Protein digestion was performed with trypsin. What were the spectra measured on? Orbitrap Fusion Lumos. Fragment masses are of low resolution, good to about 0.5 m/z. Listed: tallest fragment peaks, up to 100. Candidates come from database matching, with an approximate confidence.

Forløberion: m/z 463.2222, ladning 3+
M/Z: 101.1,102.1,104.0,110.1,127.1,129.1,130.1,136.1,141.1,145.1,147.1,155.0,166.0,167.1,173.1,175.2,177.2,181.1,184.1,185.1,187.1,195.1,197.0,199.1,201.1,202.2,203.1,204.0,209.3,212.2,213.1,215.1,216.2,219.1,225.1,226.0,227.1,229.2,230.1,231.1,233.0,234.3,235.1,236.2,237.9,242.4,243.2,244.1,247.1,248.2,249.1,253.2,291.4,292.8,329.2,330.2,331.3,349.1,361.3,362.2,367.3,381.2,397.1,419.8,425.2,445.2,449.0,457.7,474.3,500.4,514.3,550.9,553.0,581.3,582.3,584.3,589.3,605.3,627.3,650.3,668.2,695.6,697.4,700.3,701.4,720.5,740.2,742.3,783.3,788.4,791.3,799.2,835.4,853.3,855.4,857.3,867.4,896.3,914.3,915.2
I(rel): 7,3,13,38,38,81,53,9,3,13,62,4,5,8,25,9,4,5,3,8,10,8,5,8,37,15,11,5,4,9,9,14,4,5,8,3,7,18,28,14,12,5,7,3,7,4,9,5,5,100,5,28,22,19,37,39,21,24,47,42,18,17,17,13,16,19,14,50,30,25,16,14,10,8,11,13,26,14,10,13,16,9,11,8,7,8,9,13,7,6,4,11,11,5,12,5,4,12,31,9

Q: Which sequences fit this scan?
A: GDDHKDMDIITK (confidence 99%)

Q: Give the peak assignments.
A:
- imm M, 104.0
- imm H, 110.1
- y1-18, 129.1
- y1, 147.1
- b2-18, 155.0
- b2, 173.1
- b4^2+, 213.1
- y2-18, 230.1
- y2, 248.2
- y3, 361.3
- a4, 397.1
- b4, 425.2
- b8^2+, 457.7
- y4, 474.3
- b9^2+, 514.3
- y9^2+, 550.9
- y5, 589.3
- b6-18, 650.3
- b6, 668.2
- y6, 720.5
- b7, 799.2
- y7, 835.4
- b8, 914.3
- b8 isotope, 915.2

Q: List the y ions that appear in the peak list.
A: y1, y2, y3, y4, y5, y6, y7 and y9.

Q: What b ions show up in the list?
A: b2, b4, b6, b7, b8 and b9.